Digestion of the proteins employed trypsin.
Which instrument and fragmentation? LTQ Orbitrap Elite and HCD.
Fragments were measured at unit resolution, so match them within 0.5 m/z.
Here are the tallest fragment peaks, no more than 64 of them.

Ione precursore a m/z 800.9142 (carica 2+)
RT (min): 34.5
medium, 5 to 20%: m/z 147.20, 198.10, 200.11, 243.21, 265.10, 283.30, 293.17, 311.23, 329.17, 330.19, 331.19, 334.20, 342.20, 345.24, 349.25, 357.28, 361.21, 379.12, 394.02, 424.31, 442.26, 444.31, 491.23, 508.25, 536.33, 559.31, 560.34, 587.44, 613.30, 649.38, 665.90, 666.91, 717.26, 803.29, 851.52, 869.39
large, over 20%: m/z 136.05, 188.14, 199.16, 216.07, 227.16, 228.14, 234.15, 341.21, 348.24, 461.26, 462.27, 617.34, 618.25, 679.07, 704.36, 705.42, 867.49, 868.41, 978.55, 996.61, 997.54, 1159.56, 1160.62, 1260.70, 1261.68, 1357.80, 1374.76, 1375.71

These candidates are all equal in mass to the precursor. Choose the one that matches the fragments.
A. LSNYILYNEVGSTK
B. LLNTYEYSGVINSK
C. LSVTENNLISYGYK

Answer: B
Matched b and y fragment ions: 4 for A, 15 for B and 3 for C.

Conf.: high, 99%
Fragment ions:
136.05,immonium Y
147.20,y1
199.16,a2
227.16,b2
234.15,y2
330.19,y3-H2O
331.19,y3-NH3
341.21,b3
348.24,y3
424.31,b4-H2O
442.26,b4
444.31,y4-NH3
461.26,y4
462.27,y4 M+1
560.34,y5
587.44,b5-H2O
617.34,y6
704.36,y7
705.42,y7 M+1
717.26,b6-NH3
867.49,y8
868.41,y8 M+1
996.61,y9
997.54,y9 M+1
1159.56,y10
1160.62,y10 M+1
1260.70,y11
1374.76,y12
1375.71,y12 M+1